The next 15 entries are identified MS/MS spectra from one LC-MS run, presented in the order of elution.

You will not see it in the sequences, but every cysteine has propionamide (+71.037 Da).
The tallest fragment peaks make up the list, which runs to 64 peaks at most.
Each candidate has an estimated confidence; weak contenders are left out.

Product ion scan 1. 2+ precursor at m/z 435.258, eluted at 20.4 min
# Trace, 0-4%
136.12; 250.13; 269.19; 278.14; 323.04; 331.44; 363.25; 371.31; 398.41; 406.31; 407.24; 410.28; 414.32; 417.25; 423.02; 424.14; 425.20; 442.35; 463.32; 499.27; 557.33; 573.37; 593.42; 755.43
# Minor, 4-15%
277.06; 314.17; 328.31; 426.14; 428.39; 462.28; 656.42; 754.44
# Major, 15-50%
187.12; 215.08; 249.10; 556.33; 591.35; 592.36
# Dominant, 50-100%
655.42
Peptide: TLVGAPSPK - very strong, 99%
Modified residues: none; Intensity explained: 64%; Cleavages seen: 4 of 8; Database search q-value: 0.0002
Peak annotations:
655.42,y7
556.33,y6
215.08,b2
187.12,a2
314.17,b3
328.31,y7^2+
656.42,y7 M+1
428.39,y4
499.27,y5
410.28,y4-18
425.20,b5-17
557.33,y6 M+1

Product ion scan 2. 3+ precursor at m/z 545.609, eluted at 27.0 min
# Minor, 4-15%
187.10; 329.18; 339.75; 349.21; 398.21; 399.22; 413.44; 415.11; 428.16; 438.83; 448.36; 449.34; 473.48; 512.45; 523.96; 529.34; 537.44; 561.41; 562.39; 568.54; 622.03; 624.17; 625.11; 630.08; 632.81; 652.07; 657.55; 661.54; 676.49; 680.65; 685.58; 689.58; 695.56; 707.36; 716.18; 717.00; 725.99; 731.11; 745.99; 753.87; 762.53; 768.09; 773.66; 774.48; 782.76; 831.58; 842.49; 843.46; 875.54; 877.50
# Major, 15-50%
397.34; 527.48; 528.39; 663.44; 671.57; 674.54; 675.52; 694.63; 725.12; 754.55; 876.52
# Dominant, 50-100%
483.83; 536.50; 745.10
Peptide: ADAIERGEDREVFK - very strong, 99%
Modified residues: none; Intensity explained: 35%; Cleavages seen: 9 of 13; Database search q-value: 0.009
Peak annotations:
483.83,y12^3+
745.10,b13^2+
725.12,y12^2+
397.34,y6^2+
671.57,b12^2+
782.76,y13^2+
689.58,y11^2+
622.03,b11^2+
568.54,y9^2+
842.49,b8
187.10,b2
843.46,b8 M+1
632.81,y10^2+

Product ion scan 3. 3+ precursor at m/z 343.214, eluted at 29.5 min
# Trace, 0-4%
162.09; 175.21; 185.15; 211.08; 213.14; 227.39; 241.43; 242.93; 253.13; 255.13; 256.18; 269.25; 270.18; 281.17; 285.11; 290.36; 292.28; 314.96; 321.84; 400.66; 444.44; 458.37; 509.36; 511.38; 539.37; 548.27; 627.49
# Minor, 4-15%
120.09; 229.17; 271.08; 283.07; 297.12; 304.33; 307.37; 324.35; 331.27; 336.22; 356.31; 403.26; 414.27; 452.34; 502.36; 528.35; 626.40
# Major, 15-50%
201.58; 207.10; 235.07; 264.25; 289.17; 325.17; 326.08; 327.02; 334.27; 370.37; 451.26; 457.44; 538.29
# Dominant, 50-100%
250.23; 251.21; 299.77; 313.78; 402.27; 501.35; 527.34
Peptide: GKDLIVLNR - very strong, 98%
Modified residues: none; Intensity explained: 44%; Cleavages seen: 5 of 8; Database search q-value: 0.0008
Peak annotations:
313.78,b6^2+
402.27,y3
501.35,y4
527.34,b5
264.25,b5^2+
289.17,y2
370.37,b7^2+
201.58,y3^2+
403.26,y3 M+1
626.40,b6
502.36,y4 M+1
283.07,b3-18
528.35,b5 M+1
414.27,b4
627.49,b6 M+1
175.21,y1
509.36,b5-18

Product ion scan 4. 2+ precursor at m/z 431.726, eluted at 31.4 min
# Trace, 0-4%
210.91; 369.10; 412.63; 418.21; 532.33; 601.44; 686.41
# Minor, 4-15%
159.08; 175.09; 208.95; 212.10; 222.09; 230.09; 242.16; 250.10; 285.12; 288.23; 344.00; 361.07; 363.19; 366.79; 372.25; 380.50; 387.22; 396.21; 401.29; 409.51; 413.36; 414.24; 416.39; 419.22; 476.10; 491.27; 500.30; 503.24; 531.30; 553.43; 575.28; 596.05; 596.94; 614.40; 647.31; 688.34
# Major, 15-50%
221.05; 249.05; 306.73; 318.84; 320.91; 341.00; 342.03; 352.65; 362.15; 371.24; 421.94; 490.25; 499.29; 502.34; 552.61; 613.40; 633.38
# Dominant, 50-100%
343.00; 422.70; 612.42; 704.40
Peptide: ASAMDVIR - very strong, 99%
Modified residues: none; Intensity explained: 29%; Cleavages seen: 7 of 7; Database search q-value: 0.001
Peak annotations:
422.70,precursor-18^2+
704.40,y6
502.34,y4
633.38,y5
352.65,y6^2+
396.21,y7^2+
212.10,b3-18
175.09,y1
361.07,b4
159.08,b2
387.22,y3
288.23,y2
503.24,y4 M+1
688.34,b7
575.28,b6
476.10,b5
230.09,b3
686.41,y6-18

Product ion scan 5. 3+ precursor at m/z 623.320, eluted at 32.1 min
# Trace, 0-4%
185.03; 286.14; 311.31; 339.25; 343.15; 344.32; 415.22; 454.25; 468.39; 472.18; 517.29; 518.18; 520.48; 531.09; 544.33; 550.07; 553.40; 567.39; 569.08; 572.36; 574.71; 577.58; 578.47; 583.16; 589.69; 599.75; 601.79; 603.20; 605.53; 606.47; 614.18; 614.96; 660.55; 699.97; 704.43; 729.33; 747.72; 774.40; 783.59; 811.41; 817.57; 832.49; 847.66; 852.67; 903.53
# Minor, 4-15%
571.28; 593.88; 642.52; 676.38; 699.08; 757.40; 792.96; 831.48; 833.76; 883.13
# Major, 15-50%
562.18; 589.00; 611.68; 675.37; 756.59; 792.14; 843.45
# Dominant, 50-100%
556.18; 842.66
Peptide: ALTADLEDNEEAKHIAK - very strong, 99%
Modified residues: none; Intensity explained: 59%; Cleavages seen: 7 of 16; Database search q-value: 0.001
Peak annotations:
842.66,y15^2+
556.18,y15-18^3+
756.59,y13^2+
792.14,y14^2+
562.18,y15^3+
699.08,y12^2+
642.52,y11^2+
593.88,y16-18^3+
599.75,y16^3+
520.48,y9^2+
339.25,b4-18

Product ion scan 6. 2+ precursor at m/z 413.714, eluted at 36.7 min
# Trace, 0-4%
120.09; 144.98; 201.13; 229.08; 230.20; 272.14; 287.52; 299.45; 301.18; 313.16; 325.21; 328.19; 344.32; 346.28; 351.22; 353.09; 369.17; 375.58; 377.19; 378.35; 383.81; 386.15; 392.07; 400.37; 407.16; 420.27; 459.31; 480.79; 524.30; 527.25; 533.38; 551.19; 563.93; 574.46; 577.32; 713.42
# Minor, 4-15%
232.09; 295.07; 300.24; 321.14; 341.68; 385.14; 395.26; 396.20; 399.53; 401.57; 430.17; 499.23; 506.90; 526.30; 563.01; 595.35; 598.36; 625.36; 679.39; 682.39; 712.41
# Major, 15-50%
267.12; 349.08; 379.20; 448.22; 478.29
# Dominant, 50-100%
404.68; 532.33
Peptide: GSGFVFGR - very strong, 99%
Modified residues: none; Intensity explained: 49%; Cleavages seen: 5 of 7; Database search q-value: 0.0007
Peak annotations:
404.68,precursor-18^2+
478.29,y4
379.20,y3
448.22,b5
349.08,b4
682.39,y6
321.14,a4
625.36,y5
430.17,b5-18
232.09,y2
595.35,b6
120.09,imm. F

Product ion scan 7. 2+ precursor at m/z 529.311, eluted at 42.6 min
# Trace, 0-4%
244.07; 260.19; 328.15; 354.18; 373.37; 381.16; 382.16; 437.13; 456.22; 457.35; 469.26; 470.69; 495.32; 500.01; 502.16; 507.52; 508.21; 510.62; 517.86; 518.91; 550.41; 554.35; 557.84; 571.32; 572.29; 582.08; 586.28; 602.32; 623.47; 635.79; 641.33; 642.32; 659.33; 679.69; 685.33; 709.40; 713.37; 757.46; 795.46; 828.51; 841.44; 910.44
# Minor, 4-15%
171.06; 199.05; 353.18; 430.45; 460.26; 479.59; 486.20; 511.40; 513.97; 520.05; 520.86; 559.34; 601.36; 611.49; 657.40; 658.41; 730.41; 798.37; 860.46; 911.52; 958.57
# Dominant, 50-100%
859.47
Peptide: VVEEDLILK - very strong, 99%
Modified residues: none; Intensity explained: 56%; Cleavages seen: 7 of 8; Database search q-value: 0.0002
Peak annotations:
859.47,y7
730.41,y6
199.05,b2
860.46,y7 M+1
520.05,precursor-18^2+
171.06,a2
958.57,y8
911.52,b8
601.36,y5
798.37,b7
457.35,b4
260.19,y2
713.37,y6-17
373.37,y3
841.44,y7-18
328.15,b3
685.33,b6

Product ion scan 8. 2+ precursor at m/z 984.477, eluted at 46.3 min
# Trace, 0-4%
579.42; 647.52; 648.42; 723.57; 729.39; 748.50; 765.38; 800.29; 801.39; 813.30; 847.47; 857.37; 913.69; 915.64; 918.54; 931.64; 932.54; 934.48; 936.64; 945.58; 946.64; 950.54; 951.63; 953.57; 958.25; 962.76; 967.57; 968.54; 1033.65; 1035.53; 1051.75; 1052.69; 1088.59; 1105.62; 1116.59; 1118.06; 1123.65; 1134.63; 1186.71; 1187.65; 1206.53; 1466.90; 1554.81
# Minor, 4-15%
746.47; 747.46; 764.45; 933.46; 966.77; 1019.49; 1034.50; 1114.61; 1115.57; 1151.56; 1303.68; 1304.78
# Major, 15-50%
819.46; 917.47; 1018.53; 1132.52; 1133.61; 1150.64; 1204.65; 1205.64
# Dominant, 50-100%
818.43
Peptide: AANTGSYVWTVPQTTTDR - strong, 90%
Modified residues: none; Intensity explained: 82%; Cleavages seen: 6 of 17; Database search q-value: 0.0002
Peak annotations:
818.43,y7
1132.52,b11-18
819.46,y7 M+1
1204.65,y10
1133.61,b11-18 M+1
1018.53,y9
917.47,y8
1205.64,y10 M+1
1150.64,b11
747.46,b8-17
933.46,b9-17
1151.56,b11 M+1
1019.49,y9 M+1
1303.68,y11
1034.50,b10-17
746.47,b8-18
764.45,b8
1304.78,y11 M+1
932.54,b9-18
934.48,b9-17 M+1
748.50,b8-17 M+1
918.54,y8 M+1
1033.65,b10-18
950.54,b9
913.69,y16^2+
847.47,y15-18^2+
1186.71,y10-18
765.38,b8 M+1
1035.53,b10-17 M+1
951.63,b9 M+1

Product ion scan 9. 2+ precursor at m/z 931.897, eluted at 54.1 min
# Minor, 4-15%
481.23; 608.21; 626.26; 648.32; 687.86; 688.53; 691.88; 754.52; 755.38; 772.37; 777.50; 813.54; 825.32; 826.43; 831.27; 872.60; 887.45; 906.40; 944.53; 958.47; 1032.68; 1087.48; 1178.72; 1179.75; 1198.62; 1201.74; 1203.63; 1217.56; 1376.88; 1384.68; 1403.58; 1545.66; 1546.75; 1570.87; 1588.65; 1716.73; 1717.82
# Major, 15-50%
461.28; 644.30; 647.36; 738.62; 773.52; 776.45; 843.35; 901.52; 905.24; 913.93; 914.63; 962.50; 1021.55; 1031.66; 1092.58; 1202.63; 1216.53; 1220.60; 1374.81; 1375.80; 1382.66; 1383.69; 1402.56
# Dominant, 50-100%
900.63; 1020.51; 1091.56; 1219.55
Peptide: TTDYYQADEEWWQK - very strong, 99%
Modified residues: none; Intensity explained: 62%; Cleavages seen: 11 of 13; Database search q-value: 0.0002
Peak annotations:
1091.56,y8
1219.55,y9
1020.51,y7
1382.66,y10
647.36,y4
1092.58,y8 M+1
1220.60,y9 M+1
776.45,y5
1383.69,y10 M+1
644.30,b5
461.28,y3
1402.56,b11
843.35,b7
1021.55,y7 M+1
1216.53,b10
773.52,y11^2+
1716.73,b13
1403.58,b11 M+1
772.37,b6
825.32,b7-18
626.26,b5-18
1588.65,b12
777.50,y5 M+1
1087.48,b9
887.45,y6-18
1546.75,y11 M+1
648.32,y4 M+1
481.23,b4
755.38,b6-17
958.47,b8
1717.82,b13 M+1
1545.66,y11
754.52,b6-18
1217.56,b10 M+1
691.88,y10^2+
872.60,y13-18^2+

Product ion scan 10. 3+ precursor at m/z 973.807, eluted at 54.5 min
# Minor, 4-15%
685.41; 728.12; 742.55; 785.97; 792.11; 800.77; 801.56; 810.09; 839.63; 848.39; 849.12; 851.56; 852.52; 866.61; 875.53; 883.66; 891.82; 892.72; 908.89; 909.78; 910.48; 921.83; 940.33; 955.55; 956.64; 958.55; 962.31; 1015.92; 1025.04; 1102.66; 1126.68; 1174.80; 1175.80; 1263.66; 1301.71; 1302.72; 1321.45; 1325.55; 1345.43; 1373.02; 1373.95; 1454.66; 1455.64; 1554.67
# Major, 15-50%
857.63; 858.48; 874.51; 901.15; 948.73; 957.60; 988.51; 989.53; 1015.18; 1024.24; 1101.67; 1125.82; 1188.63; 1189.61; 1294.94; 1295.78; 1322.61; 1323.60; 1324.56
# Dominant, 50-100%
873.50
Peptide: TETPAAVSYHMNNTTISLDPSSSIAGVR - strong, 90%
Modified residues: none; Intensity explained: 58%; Cleavages seen: 8 of 27; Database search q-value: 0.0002
Peak annotations:
873.50,y9
874.51,y9 M+1
957.60,b18-18^2+
1188.63,y12
1294.94,y25^2+ or b25^2+
988.51,y10
1024.24,b19^2+
1323.60,b26^2+
1125.82,y21^2+
1189.61,y12 M+1
901.15,b17-18^2+
989.53,y10 M+1
1015.18,b19-18^2+
1101.67,y11
866.61,y17^2+ or b16^2+
1345.43,y26^2+
1301.71,y13
1102.66,y11 M+1

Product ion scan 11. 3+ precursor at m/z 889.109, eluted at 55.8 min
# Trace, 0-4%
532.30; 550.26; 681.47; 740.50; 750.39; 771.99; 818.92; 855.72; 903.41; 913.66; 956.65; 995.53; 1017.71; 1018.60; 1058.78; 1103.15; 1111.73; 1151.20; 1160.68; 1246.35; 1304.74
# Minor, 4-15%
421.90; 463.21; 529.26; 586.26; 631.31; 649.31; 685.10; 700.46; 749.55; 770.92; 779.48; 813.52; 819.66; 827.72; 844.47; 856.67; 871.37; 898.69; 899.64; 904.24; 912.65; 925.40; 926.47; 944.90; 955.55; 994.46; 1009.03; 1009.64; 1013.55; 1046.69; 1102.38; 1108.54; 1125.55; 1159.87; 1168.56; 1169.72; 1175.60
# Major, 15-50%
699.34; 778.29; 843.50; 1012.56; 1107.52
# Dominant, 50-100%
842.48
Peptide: (-17.03)-QVHDSVEFSIKDEGVGIPQEEIAR - very strong, 99%
Modified residues: cyclisation to pyroglutamate on the N-terminus; Intensity explained: 63%; Cleavages seen: 11 of 23; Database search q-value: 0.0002
Peak annotations:
842.48,y7
843.50,y7 M+1
1012.56,y9
1107.52,b10-18
778.29,b7
925.40,b8
1013.55,y9 M+1
871.37,y16^2+
994.46,b9-18
912.65,b17^2+
1102.38,y20^2+
926.47,b8 M+1
631.31,b6-18
779.48,b7 M+1
749.55,b13^2+
1009.03,y18^2+
1168.56,y11
463.21,b4
770.92,y14^2+
1125.55,b10
955.55,y8
550.26,b5
1111.73,y10

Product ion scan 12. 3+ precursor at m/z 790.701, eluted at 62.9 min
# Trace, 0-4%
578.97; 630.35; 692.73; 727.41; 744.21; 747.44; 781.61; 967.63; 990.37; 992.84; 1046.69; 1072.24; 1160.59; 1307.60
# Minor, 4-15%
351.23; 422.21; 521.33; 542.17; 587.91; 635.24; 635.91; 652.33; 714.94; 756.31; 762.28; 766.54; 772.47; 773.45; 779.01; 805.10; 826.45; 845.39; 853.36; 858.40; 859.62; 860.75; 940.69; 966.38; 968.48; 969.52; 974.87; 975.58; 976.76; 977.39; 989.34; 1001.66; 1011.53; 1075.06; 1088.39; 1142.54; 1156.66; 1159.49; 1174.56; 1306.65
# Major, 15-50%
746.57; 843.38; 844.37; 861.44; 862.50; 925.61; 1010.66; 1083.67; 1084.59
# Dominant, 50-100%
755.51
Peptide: FTAGNGVDVPDTLDDSNMVAFGK - very strong, 99%
Modified residues: none; Intensity explained: 59%; Cleavages seen: 10 of 22; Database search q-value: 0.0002
Peak annotations:
755.51,y14^2+
1083.67,y10 or b21^2+
861.44,b9
925.61,b18^2+
1010.66,b20^2+
844.37,b9-17
843.38,b9-18
746.57,y14-18^2+
422.21,y4
974.87,b19^2+
968.48,y9
351.23,y3
762.28,b8
521.33,y5
766.54,y7
587.91,b12^2+
845.39,b9-17 M+1
1174.56,b12
969.52,y9 M+1
652.33,y6
940.69,y18^2+
805.10,y15^2+
630.35,b7-17

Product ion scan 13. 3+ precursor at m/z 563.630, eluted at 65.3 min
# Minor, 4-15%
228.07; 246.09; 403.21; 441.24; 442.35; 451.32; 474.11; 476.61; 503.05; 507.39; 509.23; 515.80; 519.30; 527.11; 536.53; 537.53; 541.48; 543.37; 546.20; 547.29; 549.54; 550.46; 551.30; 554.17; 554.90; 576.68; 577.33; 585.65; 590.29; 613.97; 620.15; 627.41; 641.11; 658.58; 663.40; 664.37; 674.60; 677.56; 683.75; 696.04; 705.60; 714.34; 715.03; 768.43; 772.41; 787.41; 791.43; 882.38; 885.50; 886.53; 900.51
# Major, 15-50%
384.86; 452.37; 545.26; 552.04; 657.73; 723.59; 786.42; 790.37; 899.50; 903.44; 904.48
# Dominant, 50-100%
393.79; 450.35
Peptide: GWFQASLIPSQAIDR - very strong, 99%
Modified residues: none; Intensity explained: 57%; Cleavages seen: 6 of 14; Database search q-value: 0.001
Peak annotations:
393.79,y7^2+
450.35,y8^2+
786.42,y7
899.50,y8
903.44,b8
790.37,b7
384.86,y7-18^2+
723.59,y13^2+
904.48,b8 M+1
452.37,b8^2+
787.41,y7 M+1
550.46,y10^2+
900.51,y8 M+1
403.21,y3
791.43,b7 M+1
441.24,y8-18^2+
768.43,y7-18
519.30,b4
590.29,b5

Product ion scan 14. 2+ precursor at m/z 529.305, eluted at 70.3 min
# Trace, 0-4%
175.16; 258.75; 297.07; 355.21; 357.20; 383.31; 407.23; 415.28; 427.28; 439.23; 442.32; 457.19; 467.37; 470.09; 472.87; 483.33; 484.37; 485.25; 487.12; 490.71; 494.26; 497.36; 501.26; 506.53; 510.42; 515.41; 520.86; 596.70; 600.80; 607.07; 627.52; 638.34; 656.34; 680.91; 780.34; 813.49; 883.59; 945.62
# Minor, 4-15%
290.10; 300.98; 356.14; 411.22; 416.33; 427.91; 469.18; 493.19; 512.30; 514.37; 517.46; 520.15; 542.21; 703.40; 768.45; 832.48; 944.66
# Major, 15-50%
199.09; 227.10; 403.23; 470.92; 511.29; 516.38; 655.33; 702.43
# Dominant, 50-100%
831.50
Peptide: ILEWILDR - very strong, 99%
Modified residues: none; Intensity explained: 65%; Cleavages seen: 6 of 7; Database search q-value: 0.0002
Peak annotations:
831.50,y6
702.43,y5
403.23,y3
516.38,y4
227.10,b2
199.09,a2
655.33,b5
832.48,y6 M+1
356.14,b3
520.15,precursor-18^2+
290.10,y2
768.45,b6
542.21,b4
517.46,y4 M+1
703.40,y5 M+1
883.59,b7
175.16,y1
813.49,y6-18
656.34,b5 M+1
357.20,b3 M+1

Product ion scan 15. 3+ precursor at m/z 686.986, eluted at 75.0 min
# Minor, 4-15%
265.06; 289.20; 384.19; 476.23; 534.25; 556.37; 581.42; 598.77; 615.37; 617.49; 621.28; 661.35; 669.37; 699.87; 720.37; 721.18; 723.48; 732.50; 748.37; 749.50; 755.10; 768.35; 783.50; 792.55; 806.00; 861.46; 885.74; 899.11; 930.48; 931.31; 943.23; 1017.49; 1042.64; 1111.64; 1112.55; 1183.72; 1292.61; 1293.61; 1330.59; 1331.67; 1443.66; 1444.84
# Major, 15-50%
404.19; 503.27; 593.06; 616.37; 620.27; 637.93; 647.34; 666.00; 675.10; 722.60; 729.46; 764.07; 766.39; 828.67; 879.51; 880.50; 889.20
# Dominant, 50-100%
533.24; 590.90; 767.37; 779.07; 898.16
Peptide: YTPSFGLIYSYFSGDADR - very strong, 99%
Modified residues: none; Intensity explained: 56%; Cleavages seen: 13 of 17; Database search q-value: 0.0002
Peak annotations:
898.16,y16^2+
767.37,y7
590.90,y10^2+
533.24,y5
764.07,b13^2+
620.27,y6
879.51,b8
766.39,b7
637.93,b11-18^2+
880.50,b8 M+1
861.46,b8-18
768.35,y7 M+1
1042.64,b9
1017.49,y9
720.37,b12^2+
1292.61,b11
806.00,y14^2+
885.74,b16^2+
755.10,b13-18^2+
930.48,y8
476.23,y4
732.50,y13^2+
265.06,b2
783.50,b14-18^2+
748.37,b7-18
943.23,b17^2+
621.28,y6 M+1
384.19,y7^2+
1111.64,b10-18
534.25,y5 M+1
792.55,b14^2+
931.31,y8 M+1
1112.55,b10-18 M+1
556.37,b10-18^2+

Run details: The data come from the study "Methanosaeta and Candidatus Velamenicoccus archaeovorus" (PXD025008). Sample details: run type: fraction series; organism: Methanosaeta and Candidatus Velamenicoccus archaeovorus (enrichment culture); material: cells; medium: methanogenic medium with limonene as carbon source; extract: 10 000 S pellet (10kS cells); fraction: gel slice 02. The digestion used trypsin. The peptide ions were fragmented by CID; the mass spectrometer was LTQ Orbitrap Velos. Fragments were measured at unit resolution, so match them within 0.5 m/z.